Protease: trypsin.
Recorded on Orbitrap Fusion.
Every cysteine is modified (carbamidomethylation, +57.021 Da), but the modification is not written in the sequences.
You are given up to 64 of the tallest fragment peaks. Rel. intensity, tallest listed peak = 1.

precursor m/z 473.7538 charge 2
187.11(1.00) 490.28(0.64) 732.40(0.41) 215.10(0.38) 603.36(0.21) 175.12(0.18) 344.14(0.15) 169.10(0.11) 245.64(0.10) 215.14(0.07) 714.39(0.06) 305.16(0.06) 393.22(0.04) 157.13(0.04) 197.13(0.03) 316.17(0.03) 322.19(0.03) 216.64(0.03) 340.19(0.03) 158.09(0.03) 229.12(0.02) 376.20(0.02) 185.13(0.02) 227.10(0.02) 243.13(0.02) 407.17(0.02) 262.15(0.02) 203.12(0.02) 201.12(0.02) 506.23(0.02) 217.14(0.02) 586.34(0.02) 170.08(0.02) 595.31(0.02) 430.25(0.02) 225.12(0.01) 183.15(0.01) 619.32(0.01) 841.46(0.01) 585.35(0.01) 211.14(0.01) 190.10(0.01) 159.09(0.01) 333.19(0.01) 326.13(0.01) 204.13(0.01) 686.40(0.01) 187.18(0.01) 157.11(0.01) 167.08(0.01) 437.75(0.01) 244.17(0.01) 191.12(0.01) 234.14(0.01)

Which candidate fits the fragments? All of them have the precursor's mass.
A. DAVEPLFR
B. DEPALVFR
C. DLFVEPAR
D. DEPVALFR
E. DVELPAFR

The answer is E, DVELPAFR.

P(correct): 99%
Peaks accounted for: [(157.11, "y1-H2O"), (158.09, "y1-NH3"), (169.10, "internal PA"), (175.12, "y1"), (183.15, "internal LP-CO"), (187.11, "a2"), (201.12, "internal VE-CO"), (211.14, "internal LP"), (215.10, "b2"), (225.12, "internal EL-H2O"), (229.12, "internal VE"), (243.13, "internal EL"), (245.64, "y4++"), (305.16, "y2-NH3"), (316.17, "internal PAF"), (322.19, "y2"), (326.13, "b3-H2O"), (340.19, "internal ELP"), (344.14, "b3"), (376.20, "y3-NH3"), (393.22, "y3"), (490.28, "y4"), (586.34, "y5-NH3"), (603.36, "y5"), (714.39, "y6-H2O"), (732.40, "y6")]